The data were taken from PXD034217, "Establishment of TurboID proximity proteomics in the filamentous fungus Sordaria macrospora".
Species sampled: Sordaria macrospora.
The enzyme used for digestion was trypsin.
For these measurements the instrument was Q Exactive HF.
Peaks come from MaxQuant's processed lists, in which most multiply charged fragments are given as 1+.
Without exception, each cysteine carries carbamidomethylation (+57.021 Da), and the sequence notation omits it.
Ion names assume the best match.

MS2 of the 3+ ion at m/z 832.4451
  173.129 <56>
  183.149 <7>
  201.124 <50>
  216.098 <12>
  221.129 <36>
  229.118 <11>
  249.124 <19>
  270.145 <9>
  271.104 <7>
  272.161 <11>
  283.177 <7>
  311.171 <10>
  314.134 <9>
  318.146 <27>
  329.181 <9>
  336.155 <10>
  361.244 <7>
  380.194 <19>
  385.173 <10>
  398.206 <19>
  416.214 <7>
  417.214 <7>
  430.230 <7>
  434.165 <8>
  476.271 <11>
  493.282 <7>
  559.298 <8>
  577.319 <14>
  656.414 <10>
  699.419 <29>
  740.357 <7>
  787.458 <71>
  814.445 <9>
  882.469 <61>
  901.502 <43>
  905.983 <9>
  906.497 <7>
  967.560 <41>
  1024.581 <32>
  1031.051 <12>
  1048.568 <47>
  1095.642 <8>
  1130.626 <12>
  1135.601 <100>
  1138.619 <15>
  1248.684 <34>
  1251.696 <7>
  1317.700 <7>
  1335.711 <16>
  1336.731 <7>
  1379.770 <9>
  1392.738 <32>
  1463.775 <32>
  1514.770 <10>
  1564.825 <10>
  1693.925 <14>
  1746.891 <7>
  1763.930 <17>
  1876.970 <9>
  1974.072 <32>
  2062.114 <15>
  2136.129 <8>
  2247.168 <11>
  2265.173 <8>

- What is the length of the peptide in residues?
  24 residues long.

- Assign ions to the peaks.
  - a2, 221.129
- b2, 249.124
- internal PAT, 270.145
- b3-H2O, 318.146
- b3, 336.155
- internal PATD, 385.173
- b4-H2O, 417.214
- y4, 430.230
- y6, 699.419
- y7, 814.445
- y17++, 882.469
- y9, 1024.581
- y20++, 1031.051
- y10, 1138.619
- y11, 1251.696
- y13, 1379.770
- y17-NH3, 1746.891
- y17, 1763.930
- y19, 1974.072

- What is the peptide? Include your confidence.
  TFSVSPLPATDGALNPIDLRPGEK (99%)

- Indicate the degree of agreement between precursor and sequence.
  With a calculated m/z of 832.4429, the error comes to +2.7 ppm.

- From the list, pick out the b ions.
  b2 and b3.

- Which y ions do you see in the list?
  y4, y6, y7, y9, y10, y11, y13, y17, y19 and y20.